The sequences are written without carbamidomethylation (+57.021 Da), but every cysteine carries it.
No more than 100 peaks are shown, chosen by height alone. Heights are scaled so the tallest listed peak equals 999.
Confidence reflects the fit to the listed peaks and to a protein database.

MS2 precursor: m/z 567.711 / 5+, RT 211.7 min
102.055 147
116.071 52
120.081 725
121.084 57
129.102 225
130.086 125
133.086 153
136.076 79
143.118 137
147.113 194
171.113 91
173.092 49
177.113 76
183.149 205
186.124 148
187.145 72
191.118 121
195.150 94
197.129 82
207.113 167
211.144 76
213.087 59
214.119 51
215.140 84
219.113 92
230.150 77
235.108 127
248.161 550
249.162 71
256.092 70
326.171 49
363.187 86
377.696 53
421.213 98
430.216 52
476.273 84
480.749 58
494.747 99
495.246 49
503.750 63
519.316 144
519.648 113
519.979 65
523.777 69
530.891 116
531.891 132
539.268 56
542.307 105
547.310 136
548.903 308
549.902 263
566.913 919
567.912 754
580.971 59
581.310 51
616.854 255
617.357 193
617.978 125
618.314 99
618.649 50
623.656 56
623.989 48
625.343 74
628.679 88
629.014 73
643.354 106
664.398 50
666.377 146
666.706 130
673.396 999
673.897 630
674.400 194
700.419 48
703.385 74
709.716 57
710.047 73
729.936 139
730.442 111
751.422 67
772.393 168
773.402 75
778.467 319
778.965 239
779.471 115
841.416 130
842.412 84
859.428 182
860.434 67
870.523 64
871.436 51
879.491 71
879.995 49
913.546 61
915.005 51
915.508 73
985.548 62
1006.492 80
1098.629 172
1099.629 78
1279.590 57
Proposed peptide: NVRTATESFASDPILYRPVAVALDTK, 0.90
Elemental formula: C126H204N34O40; Intensity explained: 66%; Bond coverage: 17 of 25; Residues the ladder does not order: N1-V2, R3-A5, S11-D12, Y16-R17, P18-V21
Assigned peaks: y12 2+ (673.40) | immonium F (120.08) | y12 2+ isotope (673.90) | y2 (248.16) | y14 2+ (778.47) | y11 2+ (616.85) | y14 2+ isotope (778.97) | y1-H2O (129.10) | int PI-CO (183.15) | y12 2+ 2nd isotope (674.40) | y1 (147.11) | y11 2+ isotope (617.36) | b8 (859.43) | b7 (772.39) | int SF-CO (207.11) | a2 (186.12) | immonium E (102.06) | y14 3+ (519.32) | y13 2+ (729.94) | int VA-CO (143.12) | y5 (547.31) | b8-H2O (841.42) | int SF (235.11) | y1-NH3 (130.09) | int FA-CO (191.12) | y14 2+ 2nd isotope (779.47) | y14 3+ isotope (519.65) | y13 2+ isotope (730.44) | b6 (643.35) | b5 (542.31) | b9-H2O 2+ (494.75) | b8-H2O 2+ (421.21) | int FA (219.11) | int VA (171.11) | y3 (363.19) | y4 (476.27) | b8-H2O isotope (842.41) | int PV (197.13) | b9 (1006.49) | immonium Y (136.08) | y2-H2O (230.15) | int PI (211.14) | b7 isotope (773.40) | b6-H2O (625.34) | y17 2+ isotope (915.51) | y2 isotope (249.16) | y16 2+ (879.49) | b8 isotope (860.43) | y14 3+ 2nd isotope (519.98) | b9 2+ (503.75) | y9 (913.55) | int DP (213.09) | immonium F isotope (121.08) | b12 (1279.59) | b10 2+ (539.27) | b7-H2O 2+ (377.70) | b8 2+ (430.22) | y2-NH3 2+ (116.07) | b2 (214.12) | y17 2+ (915.01) | y12-H2O 2+ (664.40) | y16 2+ isotope (880.00) | int DPI (326.17) | y3-H2O 2+ (173.09) | b9-H2O 2+ isotope (495.25)

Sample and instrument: Sample source (organism): Homo sapiens. Conditions of this sample: material: colorectal tissue, microdissected cells (FFPE); clinical group: cancer. The protein sample was treated with trypsin for digestion. Frag. method: HCD.